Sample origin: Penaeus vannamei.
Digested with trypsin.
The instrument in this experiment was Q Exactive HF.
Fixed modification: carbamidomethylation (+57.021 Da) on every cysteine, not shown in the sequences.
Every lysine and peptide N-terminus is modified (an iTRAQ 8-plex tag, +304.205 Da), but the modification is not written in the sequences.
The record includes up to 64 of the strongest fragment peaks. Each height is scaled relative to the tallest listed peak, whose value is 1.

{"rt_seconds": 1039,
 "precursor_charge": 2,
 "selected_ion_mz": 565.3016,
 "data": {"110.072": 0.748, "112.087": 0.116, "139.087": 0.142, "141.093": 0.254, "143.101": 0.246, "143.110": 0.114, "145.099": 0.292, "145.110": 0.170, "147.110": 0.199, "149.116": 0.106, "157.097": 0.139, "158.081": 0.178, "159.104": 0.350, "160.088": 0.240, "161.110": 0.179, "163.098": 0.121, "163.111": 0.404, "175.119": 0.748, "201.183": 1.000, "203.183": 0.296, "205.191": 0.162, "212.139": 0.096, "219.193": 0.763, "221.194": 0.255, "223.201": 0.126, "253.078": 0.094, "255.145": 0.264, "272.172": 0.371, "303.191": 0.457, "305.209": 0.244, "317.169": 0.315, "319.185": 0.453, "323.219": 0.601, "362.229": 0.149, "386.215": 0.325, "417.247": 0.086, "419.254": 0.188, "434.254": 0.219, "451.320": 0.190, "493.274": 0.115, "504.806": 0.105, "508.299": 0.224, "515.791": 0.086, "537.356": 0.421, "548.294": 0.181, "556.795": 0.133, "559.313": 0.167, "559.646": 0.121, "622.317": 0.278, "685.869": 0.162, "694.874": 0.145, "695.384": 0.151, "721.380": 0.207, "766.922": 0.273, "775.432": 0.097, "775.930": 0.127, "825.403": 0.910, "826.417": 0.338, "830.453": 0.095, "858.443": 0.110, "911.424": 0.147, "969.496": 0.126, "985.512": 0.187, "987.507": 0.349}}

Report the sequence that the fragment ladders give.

Precursor record: m/z 565.3016 | charge 2+ | neutral mass 1128.589 Da.

We read the y series from the C-terminus, starting from water plus a proton (19.018):
y1 175.119: +156.101 = R
y2 272.172: +97.053 = P
y4 508.299: +236.127 = tentatively H + V, order unknown
Between the last y ion and the whole peptide (MH+): 621.30 = residues left unassigned

b ladder as read from the N-terminus, with a proton (1.007) as the base:
b2 493.274: +492.267 = tentatively G + M, or S + T, after taking off the terminal +304.21, order unknown
b3 622.317: +129.043 = E
b4 721.380: +99.063 = V
b5 858.443: +137.063 = H
Gap from the last b ion to MH+ - H2O: 253.14 = tentatively P + R, order unknown

Sequence with mass gaps: {492.267}EVHPR.

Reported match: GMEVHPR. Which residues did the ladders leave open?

492.267 = [+304.2054]-GM (calculated 492.267)
Whole peptide: calculated 1128.602 Da, measured 1128.589.

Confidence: 0.90
Peaks accounted for:
ion	m/z
H immonium	110.072
R-NH3 immonium	112.087
y1	175.119
y2-NH3	255.145
y2	272.172
b2	493.274
y4	508.299
prec-NH3^2	556.795
b3	622.317
b4	721.380
a5	830.453
b5	858.443